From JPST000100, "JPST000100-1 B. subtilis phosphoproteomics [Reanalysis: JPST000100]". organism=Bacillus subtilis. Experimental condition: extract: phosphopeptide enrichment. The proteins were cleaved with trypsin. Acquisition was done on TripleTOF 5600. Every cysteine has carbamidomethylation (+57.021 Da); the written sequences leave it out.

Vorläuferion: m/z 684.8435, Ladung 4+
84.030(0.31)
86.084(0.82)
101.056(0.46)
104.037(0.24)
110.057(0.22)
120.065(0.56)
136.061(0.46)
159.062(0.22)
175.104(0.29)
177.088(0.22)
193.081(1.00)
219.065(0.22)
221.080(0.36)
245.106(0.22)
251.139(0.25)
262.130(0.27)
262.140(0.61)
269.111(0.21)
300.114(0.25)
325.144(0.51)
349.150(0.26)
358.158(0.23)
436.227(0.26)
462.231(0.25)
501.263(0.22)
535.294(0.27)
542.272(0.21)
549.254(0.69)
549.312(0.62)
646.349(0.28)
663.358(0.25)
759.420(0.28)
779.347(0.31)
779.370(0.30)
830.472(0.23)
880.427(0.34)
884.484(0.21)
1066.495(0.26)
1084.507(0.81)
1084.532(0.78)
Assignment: GYQVGGAIHIIANNMIGFTTESAESR
Probability correct: 60%
Other contenders: none close
Peak assignments: b3 349.150, y4 462.231, y5 549.254, y7 779.347, y10-H2O 1066.495, y10 1084.507